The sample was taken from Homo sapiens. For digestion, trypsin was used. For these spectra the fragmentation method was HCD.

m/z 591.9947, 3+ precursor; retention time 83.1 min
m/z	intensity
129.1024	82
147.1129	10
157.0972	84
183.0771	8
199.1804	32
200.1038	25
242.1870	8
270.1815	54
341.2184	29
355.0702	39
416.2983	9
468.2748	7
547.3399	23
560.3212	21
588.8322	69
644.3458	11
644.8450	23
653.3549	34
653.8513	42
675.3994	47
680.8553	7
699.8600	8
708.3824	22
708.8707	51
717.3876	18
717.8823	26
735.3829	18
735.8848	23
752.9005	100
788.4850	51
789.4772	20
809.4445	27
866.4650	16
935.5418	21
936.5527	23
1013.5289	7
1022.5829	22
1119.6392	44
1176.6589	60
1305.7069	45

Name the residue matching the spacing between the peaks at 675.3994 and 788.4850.
That is a gap of 113.0856, so it matches leucine or isoleucine (L/I) (residue mass 113.0841).

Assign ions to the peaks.
147.1129 → y1+ +K
416.2983 → y3+ +RI
547.3399 → y4+ +M
675.3994 → y5+ +Q
788.4850 → y6+ +L
935.5418 → y7+ +F
468.2748 → y7++
1022.5829 → y8+ +S
1119.6392 → y9+ +P
560.3212 → y9++
1176.6589 → y10+ +G
588.8322 → y10++
1305.7069 → y11+ +E
653.3549 → y11++
717.3876 → y12++ +Q
752.9005 → y13++ +A
809.4445 → y14++ +I
157.0972 → b1+ +[+43.0058]-L
270.1815 → b2+ +I
341.2184 → b3+ +A
644.3458 → y11-H2O++
644.8450 → y11-NH3++
708.3824 → y12-H2O++
708.8707 → y12-NH3++
129.1024 → a1+
242.1870 → a2+
200.1038 → internal AQ
653.8513 → y11++ isotope
936.5527 → y7+ isotope

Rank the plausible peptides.
[+43.0058]-LIAQEGPSFLQMRIK
Match confidence: very strong, 99%

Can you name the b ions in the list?
b1, b2 and b3.